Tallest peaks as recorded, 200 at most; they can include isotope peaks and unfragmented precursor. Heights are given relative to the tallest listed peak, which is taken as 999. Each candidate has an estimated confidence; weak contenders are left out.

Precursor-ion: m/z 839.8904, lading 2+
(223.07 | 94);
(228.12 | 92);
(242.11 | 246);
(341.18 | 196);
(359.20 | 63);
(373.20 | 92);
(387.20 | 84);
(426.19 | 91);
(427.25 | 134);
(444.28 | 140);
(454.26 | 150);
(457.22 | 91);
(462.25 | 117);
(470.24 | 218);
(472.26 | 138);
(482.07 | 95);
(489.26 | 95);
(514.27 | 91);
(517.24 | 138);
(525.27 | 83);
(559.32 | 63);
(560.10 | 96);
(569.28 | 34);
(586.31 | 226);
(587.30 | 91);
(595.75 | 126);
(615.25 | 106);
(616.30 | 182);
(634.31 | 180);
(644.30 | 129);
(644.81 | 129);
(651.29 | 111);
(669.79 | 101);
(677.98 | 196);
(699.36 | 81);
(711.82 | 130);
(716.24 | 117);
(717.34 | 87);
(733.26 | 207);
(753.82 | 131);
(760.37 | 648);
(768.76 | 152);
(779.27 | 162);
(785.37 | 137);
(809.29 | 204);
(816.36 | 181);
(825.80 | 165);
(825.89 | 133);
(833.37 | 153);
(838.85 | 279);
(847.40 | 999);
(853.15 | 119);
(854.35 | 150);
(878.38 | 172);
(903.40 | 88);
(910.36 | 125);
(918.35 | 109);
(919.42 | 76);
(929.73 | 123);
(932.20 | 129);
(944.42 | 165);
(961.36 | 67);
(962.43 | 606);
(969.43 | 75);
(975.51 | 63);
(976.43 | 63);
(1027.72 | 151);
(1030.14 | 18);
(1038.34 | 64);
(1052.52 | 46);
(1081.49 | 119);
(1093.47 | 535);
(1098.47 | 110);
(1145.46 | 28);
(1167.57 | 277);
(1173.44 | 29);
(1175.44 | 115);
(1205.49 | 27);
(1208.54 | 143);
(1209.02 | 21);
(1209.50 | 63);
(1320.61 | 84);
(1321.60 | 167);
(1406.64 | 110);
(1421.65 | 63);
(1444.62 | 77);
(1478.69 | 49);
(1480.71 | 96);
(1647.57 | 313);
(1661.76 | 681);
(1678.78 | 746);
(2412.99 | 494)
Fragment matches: 760.37: y(7); 847.40: y(8); 962.43: y(9); 1093.47: y(10); 1320.61: y(12); 1421.65: y(13); 1478.69: y(14); 359.20: b(4); 586.31: b(6); 717.34: b(7); 919.42: b(9); 976.43: b(10); 944.42: y(9)-H2O; 595.75: y(11)-NH3 2+; 341.18: b(4)-H2O; 569.28: b(6)-NH3; 699.36: b(7)-H2O; 1678.78: precursor
Proposed peptides:
  VTGTLNMDSGSQNQAR (0.99)
PTMs: none
Molecular formula: C65H111N23O27S
Calculated monoisotopic mass: 1677.7740 Da
Mass error: -4.6 ppm
Explained intensity: 32%
Bonds covered: 8 of 15
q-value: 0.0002
From protein: SPATA31 subfamily H member 1 (Spata31h1, A0A1W2P6U8)
Organism: Mus musculus
Order not fixed by the main ion series: V1-T2, L5-N6, S11-R16

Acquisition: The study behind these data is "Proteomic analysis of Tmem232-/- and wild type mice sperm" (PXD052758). The material is from Mus musculus. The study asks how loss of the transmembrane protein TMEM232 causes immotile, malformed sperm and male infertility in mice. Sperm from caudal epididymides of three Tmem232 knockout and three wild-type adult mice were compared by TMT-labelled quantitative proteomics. Experimental condition: material: sperm from caudal epididymis; time: 8 weeks old; multiplexed genotypes: Tmem232 knockout and wild type. Digestion protease: trypsin. The mass spectrometer used for acquisition was timsTOF Pro. Multiply charged fragments may be listed at their singly charged m/z, since the data were charge-deconvoluted.